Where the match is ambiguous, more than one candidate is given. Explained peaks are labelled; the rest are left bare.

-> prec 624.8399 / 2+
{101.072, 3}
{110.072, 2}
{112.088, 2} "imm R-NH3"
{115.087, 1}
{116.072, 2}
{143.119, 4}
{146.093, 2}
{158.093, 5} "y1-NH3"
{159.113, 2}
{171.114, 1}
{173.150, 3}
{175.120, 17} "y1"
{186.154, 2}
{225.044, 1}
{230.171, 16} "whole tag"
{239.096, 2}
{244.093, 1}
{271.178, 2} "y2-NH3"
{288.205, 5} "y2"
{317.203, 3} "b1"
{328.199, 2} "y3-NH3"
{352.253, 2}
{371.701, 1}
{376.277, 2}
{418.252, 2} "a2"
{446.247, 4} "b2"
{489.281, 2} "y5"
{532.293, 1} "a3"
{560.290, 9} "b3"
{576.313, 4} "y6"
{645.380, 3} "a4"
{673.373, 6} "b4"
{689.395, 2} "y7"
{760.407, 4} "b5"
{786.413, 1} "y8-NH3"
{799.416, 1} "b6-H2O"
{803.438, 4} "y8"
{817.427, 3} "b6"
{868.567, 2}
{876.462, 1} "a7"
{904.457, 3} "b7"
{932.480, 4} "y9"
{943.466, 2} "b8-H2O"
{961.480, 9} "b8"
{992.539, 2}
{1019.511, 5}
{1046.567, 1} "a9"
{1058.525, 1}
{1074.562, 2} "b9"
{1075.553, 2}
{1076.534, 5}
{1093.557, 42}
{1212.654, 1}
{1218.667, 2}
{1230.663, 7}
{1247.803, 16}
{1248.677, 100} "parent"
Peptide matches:
- [TMT6plex]-SENISGSGIR | almost certain, 99%
Modified residues: a TMT 6/10/11-plex tag on the N-terminus
Monoisotopic mass: 1247.6673 Da
Intensity explained: 66%
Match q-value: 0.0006
Taxon: Cupriavidus necator
Order not fixed by the main ion series: none

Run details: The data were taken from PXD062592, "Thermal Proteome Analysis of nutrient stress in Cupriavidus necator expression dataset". Sample: Cupriavidus necator H16. The sample: strain: H16; material: cells. Cleaved with trypsin. For these measurements the instrument was Q Exactive. Peaks come from MaxQuant's processed lists, in which most multiply charged fragments are given as 1+.